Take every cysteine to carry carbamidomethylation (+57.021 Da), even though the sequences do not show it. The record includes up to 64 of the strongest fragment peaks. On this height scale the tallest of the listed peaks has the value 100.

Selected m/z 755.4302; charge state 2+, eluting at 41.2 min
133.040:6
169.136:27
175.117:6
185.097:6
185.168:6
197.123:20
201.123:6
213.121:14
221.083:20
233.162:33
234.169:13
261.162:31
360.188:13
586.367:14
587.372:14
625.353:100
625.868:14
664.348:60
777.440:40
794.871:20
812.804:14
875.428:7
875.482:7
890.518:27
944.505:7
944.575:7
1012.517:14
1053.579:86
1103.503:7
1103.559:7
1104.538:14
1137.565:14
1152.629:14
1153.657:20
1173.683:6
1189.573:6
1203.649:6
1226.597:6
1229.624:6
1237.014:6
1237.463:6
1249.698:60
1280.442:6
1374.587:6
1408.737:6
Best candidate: IFPVYLLPLCFK, probability 99%
Chemical formula: C77H116N14O15S
Mass error: -0.5 ppm
Intensity explained: 55%
Bond coverage: 5 of 11
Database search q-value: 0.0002
Precursor neutral mass: 1508.846 Da
Stretches of unproven order: I1-F2, P3-V4, P8-K12
Ions assigned:
m/z 664.348: y5
m/z 777.440: y6
m/z 890.518: y7
m/z 1053.579: y8
m/z 1249.698: y10
m/z 625.353: y10^2
m/z 261.162: b2
m/z 233.162: a2
m/z 360.188: internal-PVY

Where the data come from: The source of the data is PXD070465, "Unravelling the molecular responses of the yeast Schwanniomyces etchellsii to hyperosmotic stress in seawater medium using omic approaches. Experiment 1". The sample: organism: Schwanniomyces etchellsii; strain: CECT 11406; material: yeast cells. Protease for the digest: trypsin. The mass spectrometer was TripleTOF 6600+.